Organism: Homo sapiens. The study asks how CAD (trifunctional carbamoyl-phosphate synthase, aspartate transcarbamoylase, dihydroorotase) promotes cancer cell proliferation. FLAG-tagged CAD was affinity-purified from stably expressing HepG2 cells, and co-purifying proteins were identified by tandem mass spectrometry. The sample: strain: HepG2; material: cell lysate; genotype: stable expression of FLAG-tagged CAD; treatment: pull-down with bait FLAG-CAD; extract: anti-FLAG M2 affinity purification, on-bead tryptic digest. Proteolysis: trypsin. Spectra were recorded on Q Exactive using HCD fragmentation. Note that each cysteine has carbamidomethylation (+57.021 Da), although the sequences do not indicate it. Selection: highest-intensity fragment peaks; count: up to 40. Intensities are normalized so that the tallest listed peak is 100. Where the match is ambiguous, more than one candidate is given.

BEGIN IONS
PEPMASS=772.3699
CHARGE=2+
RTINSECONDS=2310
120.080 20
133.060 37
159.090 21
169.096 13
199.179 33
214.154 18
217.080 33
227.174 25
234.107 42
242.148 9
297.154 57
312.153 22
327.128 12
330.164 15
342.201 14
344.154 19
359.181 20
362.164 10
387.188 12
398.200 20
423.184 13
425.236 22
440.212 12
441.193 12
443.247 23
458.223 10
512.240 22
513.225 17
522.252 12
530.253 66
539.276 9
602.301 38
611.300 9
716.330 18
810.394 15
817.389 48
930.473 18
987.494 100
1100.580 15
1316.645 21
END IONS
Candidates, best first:
  QIDTVAAEWPAQTN, near certain, 99%
Modified residues: none
Molecular formula: C67H102N18O24
Precursor mass error: -4.0 ppm
Cleavages seen: 7 of 13
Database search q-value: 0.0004
Source protein: Multifunctional protein CAD (CAD, P27708)
Protein positions: 902-915
Peptide ends: one end was not made by the enzyme
Order not fixed by the main ion series: Q1-I2, D3-T4, V5-E8, P10-A11
Fragment assignments:
133.060	y1+ +N
234.107	y2+ +T
362.164	y3+ +Q
530.253	y5+ +PA
716.330	y6+ +W
242.148	b2+ +QI
458.223	b4+ +DT
217.080	y2-NH3+
344.154	y3-H2O+
512.240	y5-H2O+
513.225	y5-NH3+
440.212	b4-H2O+
441.193	b4-NH3+
539.276	b5-H2O+
611.300	b6-NH3+
810.394	b8-H2O+
214.154	a2+
297.154	internal PAQ
312.153	internal IDT-H2O
330.164	internal IDT
387.188	internal DTVA
398.200	internal PAQT
159.090	immonium W